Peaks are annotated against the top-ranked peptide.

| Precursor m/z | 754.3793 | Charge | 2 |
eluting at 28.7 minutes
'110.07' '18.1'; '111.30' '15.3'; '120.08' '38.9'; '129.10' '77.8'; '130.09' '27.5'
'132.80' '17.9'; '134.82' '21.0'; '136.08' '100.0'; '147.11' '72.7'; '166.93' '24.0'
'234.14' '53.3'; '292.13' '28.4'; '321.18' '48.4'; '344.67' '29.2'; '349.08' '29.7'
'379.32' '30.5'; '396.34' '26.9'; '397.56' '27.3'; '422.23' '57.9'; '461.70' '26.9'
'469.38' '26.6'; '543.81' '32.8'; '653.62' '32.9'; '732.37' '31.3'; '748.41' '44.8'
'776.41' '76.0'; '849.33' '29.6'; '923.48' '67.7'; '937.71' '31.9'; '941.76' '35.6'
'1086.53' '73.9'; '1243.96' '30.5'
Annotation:
120.08: F immonium
129.10: y1-H2O
130.09: y1-NH3
136.08: Y immonium
147.11: y1
234.14: y2
292.13: internal YQ
321.18: y3
422.23: y4
748.41: a6
776.41: b6
923.48: b7
1086.53: b8
Interpretation: TNRYQIFYTSSK
Match probability: 99%
Competing matches: -
Elemental formula: C68H102N18O21
Residues the ladder does not order: T1-I6

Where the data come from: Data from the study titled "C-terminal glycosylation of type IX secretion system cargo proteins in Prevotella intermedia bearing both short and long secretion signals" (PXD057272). The specimen is from Prevotella intermedia ATCC 25611 = DSM 20706. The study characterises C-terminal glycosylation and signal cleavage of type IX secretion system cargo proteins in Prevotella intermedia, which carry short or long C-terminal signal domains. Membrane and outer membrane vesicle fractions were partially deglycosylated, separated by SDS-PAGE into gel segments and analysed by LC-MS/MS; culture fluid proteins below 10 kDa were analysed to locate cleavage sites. The digesting enzyme was trypsin. For these measurements the instrument was Orbitrap Fusion Lumos.